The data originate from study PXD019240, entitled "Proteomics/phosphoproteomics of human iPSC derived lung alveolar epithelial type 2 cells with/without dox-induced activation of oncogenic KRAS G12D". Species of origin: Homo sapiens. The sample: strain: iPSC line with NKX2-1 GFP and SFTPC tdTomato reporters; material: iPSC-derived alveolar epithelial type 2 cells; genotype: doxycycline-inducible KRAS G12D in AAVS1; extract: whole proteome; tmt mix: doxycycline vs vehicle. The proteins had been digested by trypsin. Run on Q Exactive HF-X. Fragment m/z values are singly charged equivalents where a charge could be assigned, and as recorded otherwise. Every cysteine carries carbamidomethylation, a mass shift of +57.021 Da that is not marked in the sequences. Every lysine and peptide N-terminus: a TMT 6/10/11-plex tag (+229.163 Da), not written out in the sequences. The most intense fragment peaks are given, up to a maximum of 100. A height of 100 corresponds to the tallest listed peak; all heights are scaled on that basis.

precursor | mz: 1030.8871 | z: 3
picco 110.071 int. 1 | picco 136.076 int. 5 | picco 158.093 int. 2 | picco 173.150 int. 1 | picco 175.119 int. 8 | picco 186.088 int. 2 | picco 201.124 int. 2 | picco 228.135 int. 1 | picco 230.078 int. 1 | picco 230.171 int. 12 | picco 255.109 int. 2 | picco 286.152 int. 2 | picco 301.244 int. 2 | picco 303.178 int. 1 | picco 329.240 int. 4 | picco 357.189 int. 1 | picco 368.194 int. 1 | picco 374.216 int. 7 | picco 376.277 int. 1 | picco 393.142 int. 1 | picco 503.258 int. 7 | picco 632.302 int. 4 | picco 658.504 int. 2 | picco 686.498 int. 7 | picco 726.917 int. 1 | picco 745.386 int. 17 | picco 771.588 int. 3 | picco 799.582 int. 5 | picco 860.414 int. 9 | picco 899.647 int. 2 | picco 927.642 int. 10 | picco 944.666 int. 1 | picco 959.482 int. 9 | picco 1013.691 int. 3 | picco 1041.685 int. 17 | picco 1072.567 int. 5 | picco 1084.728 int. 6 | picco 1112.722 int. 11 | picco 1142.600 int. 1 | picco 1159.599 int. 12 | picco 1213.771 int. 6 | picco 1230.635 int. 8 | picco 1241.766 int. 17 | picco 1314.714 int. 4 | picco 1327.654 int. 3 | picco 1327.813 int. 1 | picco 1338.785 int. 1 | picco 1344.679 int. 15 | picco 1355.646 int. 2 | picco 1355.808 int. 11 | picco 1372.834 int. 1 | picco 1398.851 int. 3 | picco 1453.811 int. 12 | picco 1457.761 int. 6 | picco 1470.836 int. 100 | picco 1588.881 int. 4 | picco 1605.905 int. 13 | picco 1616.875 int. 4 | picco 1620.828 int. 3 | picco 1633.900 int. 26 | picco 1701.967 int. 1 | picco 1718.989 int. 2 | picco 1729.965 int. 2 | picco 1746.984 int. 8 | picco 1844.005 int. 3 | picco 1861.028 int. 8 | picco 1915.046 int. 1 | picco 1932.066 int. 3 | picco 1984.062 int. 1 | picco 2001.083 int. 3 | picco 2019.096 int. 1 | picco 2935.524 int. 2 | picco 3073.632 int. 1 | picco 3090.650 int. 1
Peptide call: VKLQNAENDYINASLVDIEEAQR (0.99)
Modified residues: only the fixed ones
Chemical formula: C128[13C]8H222N34[15N]2O45
Monoisotopic mass: 3089.6399 Da
Error: -0.1 ppm
Bonds covered: 22 of 22
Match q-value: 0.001
Taxon: Homo sapiens
Peak labels: b9 (1470.836); b10 (1633.900); y6 (745.386); b5 (1041.685); b7 (1241.766); y12 (1344.679); a10 (1605.905); tag ion (230.171); b9-NH3 (1453.811); y10 (1159.599); b6 (1112.722); b8 (1355.808); b4 (927.642); y7 (860.414); y8 (959.482); y1 (175.119); y11 (1230.635); b12 (1861.028); b11 (1746.984); y3 (374.216); y4 (503.258); b2 (686.498); y13 (1457.761); a6 (1084.728); a7 (1213.771); y9 (1072.567); b3 (799.582); immonium Y (136.076); b10-NH3 (1616.875); y5 (632.302); b1 (329.240); b14-H2O (2001.083); y14 (1620.828); b13 (1932.066); a5 (1013.691); b12-NH3 (1844.005); y12-NH3 (1327.654); a3 (771.588); a4 (899.647); y1-NH3 (158.093); a1 (301.244); internal NA (186.088); a2 (658.504); b11-NH3 (1729.965); y2-NH3 (286.152); internal SL (201.124); a11 (1718.989); y2 (303.178); b14 (2019.096); internal NDY (393.142); prec (3090.650); b9-H2O²⁺ (726.917); b8-NH3 (1338.785); internal IN (228.135); y3-NH3 (357.189); internal ND (230.078); a8 (1327.813); b13-NH3 (1915.046)